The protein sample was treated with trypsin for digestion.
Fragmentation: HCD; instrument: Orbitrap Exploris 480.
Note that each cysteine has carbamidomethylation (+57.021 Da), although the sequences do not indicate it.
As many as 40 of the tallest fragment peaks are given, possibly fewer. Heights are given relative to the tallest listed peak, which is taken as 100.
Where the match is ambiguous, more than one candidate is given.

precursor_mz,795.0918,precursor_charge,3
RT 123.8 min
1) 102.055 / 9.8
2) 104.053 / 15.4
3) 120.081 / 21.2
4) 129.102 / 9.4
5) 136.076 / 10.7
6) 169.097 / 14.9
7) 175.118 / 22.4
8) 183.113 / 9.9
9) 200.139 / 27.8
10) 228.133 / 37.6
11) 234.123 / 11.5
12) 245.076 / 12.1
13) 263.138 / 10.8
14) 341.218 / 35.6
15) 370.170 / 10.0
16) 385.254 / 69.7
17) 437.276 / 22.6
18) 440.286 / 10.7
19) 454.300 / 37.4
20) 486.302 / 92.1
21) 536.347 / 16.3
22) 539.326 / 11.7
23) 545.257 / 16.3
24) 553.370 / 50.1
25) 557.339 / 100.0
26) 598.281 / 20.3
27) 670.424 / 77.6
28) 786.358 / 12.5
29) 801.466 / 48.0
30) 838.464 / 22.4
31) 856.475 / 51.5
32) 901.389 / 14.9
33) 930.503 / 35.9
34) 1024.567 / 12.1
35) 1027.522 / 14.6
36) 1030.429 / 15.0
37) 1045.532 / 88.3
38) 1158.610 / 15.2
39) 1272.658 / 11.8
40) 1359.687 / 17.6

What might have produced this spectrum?
QVLLVSTDPASNLDEMLATPLR
Estimated confidence: 99%

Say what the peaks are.
- y1, 175.118
- y3, 385.254
- y4, 486.302
- y5, 557.339
- y6, 670.424
- y7, 801.466
- y8, 930.503
- y9, 1045.532
- y10, 1158.610
- y11, 1272.658
- y12, 1359.687
- b2, 228.133
- b3, 341.218
- b4, 454.300
- b5, 553.370
- b8, 856.475
- b10, 1024.567
- y5-H2O, 539.326
- y9-H2O, 1027.522
- b4-NH3, 437.276
- b5-NH3, 536.347
- b8-H2O, 838.464
- a2, 200.139
- int. PA, 169.097
- int. DE, 245.076
- int. PASN, 370.170
- int. PASNLD, 598.281
- imm. E, 102.055
- imm. M, 104.053

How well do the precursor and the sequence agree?
The theoretical value, m/z 795.0894, yields a relative error of +3.0 ppm.

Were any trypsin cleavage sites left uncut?
None.

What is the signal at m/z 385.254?
The signal at m/z 385.254 is annotated y3: the last 3 residues (PLR), charge 1+.

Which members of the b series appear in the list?
b2, b3, b4, b5, b8 and b10.